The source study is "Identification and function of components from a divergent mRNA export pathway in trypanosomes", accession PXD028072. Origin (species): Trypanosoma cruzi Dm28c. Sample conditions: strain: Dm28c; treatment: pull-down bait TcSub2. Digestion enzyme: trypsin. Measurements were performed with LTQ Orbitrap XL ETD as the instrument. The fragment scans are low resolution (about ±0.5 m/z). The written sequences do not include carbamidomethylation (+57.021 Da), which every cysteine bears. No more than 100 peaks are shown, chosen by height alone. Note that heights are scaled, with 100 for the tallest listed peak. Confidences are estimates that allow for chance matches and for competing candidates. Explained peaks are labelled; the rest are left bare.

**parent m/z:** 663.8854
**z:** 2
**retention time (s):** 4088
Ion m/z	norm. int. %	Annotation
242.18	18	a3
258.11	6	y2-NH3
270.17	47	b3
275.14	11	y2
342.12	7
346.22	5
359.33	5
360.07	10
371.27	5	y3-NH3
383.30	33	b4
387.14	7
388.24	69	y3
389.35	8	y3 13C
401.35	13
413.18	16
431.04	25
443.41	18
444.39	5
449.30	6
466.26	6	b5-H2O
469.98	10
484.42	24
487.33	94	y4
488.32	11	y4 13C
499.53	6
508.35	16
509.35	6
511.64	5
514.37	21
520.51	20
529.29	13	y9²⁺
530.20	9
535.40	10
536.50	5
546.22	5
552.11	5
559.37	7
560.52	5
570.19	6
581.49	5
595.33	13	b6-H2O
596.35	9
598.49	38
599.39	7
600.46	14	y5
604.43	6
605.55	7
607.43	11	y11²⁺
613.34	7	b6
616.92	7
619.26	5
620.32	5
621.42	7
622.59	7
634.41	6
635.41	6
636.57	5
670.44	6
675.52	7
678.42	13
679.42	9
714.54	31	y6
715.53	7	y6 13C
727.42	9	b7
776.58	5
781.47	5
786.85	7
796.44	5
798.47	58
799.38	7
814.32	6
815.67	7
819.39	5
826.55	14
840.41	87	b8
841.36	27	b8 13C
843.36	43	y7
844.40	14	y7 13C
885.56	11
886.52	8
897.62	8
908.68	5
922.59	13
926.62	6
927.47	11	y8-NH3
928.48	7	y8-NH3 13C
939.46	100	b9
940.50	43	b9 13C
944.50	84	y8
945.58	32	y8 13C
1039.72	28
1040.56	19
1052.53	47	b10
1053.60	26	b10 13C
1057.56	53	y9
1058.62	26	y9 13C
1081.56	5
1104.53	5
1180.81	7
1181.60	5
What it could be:
1) [+42.0106]-AGVLTENLVLQK - high, 99%
Molecular formula: C59H103N15O19
Precursor error: +0.6 ppm
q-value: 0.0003
From protein: CFAP410 C-terminal domain-containing protein (TCDM_00161, V5DUQ3)
Position in protein: 2-13
Residues the ladder does not order: G2-V3, Q11-K12